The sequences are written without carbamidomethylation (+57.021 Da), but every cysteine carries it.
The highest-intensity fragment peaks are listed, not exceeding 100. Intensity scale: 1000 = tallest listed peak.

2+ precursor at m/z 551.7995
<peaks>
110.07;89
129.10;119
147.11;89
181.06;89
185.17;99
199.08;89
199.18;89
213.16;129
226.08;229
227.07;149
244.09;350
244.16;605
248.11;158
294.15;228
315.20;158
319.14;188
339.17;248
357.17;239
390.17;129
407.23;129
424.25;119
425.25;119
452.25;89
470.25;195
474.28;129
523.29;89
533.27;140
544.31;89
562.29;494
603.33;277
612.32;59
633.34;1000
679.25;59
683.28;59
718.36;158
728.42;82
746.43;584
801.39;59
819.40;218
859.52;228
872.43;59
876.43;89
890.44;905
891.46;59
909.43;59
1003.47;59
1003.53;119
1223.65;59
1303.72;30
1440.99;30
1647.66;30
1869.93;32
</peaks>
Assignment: ENLIAGW[+3.9949]APK, probability 90%
Modified residues: oxidation to kynurenine on W7
Formula: C50H79N13O15
Theoretical neutral mass: 1101.5819 Da
Intensity explained: 54%
Backbone bonds with an ion: 7 of 9
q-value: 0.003
Ions assigned:
  129.10 y1-H2O
  147.11 y1
  226.08 b2-H2O
  244.09 b2
  244.16 y2
  315.20 y3
  319.14 int(AGW[+3.9949])
  339.17 b3-H2O
  357.17 b3
  390.17 int(AGW[+3.9949]A)
  452.25 b4-H2O
  470.25 b4
  523.29 b5-H2O
  562.29 y5
  633.34 y6
  746.43 y7
  859.52 y8

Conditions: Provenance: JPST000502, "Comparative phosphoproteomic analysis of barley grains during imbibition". The study asks how after-ripening, which reduces grain dormancy, changes phosphosignaling in barley embryos during water imbibition. Freshly harvested and after-ripened half-grains were imbibed for 0, 1, 3 and 10 h, and the phosphoproteomes of the dissected embryos were compared. Embryos from imbibed half-grains were extracted in 8 M urea, digested with Lys-C and trypsin, and SDB-XC desalted. Phosphopeptides were enriched by HAMMOC titania tips and analysed by LC-MS/MS on a TripleTOF 5600. Conditions of this sample: organism: Hordeum vulgare; strain: Golden Promise; material: embryo; extract: phosphopeptide enrichment (HAMMOC, titania). Digestion was done with trypsin. Measurements were performed with TripleTOF 5600 as the instrument.